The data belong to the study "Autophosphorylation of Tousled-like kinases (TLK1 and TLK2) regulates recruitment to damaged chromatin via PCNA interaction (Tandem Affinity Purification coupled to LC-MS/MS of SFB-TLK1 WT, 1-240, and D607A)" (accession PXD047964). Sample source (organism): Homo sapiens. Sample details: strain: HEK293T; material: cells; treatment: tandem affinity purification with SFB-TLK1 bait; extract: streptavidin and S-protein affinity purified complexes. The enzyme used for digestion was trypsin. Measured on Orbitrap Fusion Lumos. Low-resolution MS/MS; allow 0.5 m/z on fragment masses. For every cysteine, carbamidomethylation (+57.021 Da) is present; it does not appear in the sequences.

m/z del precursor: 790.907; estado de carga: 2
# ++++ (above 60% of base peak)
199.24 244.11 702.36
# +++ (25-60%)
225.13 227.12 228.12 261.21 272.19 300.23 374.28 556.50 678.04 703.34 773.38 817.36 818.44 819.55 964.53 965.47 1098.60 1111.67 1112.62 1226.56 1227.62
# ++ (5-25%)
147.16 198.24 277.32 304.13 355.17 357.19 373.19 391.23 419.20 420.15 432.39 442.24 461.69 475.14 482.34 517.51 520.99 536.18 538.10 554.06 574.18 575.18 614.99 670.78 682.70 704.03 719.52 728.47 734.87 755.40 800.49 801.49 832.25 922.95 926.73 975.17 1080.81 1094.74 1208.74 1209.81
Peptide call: LLQDFFN(deam)GRDLNK (fair); or LLQDFFNGR(cit)DLNK (speculative)
Protein: Heat shock 70 kDa protein 1A (HSPA1A, P0DMV8)
Marked peaks for the first candidate:
a(2): 199.24
y(6): 702.36
y(2)-NH3: 244.11
y(7): 817.36
y(8): 964.53
b(2): 227.12
y(9)²⁺: 556.50
y(6) iso1: 703.34
y(3): 374.28
y(7) iso1: 818.44
y(8) iso1: 965.47
y(9): 1111.67
y(11)²⁺: 678.04
y(10): 1226.56
y(9) iso1: 1112.62
y(2): 261.21
y(3)-NH3: 357.19
b(3): 355.17
y(1): 147.16
a(4): 442.24